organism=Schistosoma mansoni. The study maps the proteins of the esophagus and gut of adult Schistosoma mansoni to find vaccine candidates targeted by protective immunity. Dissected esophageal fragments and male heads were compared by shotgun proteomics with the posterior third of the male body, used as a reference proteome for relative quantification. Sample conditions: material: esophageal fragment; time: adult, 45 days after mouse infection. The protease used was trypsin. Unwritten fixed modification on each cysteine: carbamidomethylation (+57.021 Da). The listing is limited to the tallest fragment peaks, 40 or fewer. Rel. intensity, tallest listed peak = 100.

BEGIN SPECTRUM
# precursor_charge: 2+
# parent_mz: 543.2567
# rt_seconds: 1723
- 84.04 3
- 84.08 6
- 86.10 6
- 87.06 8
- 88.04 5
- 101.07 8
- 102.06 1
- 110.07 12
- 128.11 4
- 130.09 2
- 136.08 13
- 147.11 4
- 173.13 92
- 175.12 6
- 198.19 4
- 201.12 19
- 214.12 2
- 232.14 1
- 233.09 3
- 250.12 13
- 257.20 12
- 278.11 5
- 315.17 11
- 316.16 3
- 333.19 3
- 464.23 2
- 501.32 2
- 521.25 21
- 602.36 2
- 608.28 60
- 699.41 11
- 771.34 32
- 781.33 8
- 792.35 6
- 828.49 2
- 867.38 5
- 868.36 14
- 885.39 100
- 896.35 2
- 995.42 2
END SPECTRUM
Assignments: y1 (175.12), y2 (232.14), y3 (333.19), y4 (464.23), y5 (521.25), y6 (608.28), y7 (771.34), y8 (885.39), b2 (201.12), b3 (315.17), y3-17 (316.16), y8-18 (867.38), y8-17 (868.36), a2 (173.13), int(VN) (214.12), int(NY-28) (250.12), int(NY) (278.11), N immonium (87.06), Y immonium (136.08)
Rank 1: TVNYSGMTGR - 0.99
Modifications: none | Calculated monoisotopic mass: 1084.4971 Da | Error: +1.6 ppm | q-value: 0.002 | Observed mass: 1084.499 Da | Residues the ladder does not order: T1-V2